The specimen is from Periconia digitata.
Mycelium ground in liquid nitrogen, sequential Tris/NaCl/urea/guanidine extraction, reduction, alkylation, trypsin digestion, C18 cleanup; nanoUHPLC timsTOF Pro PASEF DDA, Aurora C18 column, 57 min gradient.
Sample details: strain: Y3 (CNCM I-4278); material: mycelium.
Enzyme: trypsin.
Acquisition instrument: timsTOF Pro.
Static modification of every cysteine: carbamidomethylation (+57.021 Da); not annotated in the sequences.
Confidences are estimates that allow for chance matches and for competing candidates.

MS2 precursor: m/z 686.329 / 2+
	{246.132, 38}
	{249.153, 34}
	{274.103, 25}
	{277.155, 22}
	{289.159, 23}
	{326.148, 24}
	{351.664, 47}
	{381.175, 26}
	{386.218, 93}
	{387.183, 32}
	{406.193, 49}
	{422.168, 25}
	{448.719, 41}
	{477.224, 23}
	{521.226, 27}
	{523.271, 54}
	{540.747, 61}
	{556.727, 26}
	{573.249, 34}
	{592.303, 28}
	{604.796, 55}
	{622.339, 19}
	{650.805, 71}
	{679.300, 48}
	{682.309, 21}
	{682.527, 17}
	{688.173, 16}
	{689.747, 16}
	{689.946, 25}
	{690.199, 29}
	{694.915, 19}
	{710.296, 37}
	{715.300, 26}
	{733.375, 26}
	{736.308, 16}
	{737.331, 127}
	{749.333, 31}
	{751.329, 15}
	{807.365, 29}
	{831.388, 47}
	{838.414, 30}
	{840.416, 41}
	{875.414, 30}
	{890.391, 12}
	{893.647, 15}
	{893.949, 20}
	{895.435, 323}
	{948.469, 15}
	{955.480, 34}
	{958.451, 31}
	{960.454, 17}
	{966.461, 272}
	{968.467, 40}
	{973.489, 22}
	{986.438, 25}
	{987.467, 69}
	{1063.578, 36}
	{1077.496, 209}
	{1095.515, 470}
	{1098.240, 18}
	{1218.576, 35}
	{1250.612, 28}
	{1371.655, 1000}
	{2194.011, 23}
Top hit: YIEAGTDVHPNR
Chance of being right: 0.99
Modified residues: none
Monoisotopic mass: 1370.6579 Da
Matched intensity: 64%
From protein: C3H1-type domain-containing protein (PDIGIT_LOCUS11919, A0A9W4UMN8)
Residues: 199-210
Species: Periconia digitata
Precursor neutral mass: 1370.643 Da
Order not fixed by the main ion series: T6-D7, N11-R12
What each peak is:
mz,ion
289.159,y2+ +NR
386.218,y3+ +P
523.271,y4+ +H
622.339,y5+ +V
838.414,y7+ +TD
895.435,y8+ +G
966.461,y9+ +A
1095.515,y10+ +E
604.796,y11++ +I
277.155,b2+ +YI
406.193,b3+ +E
948.469,y9-H2O+
1077.496,y10-H2O+
831.388,b8-H2O+
1371.655,parent+
274.103,int. GTD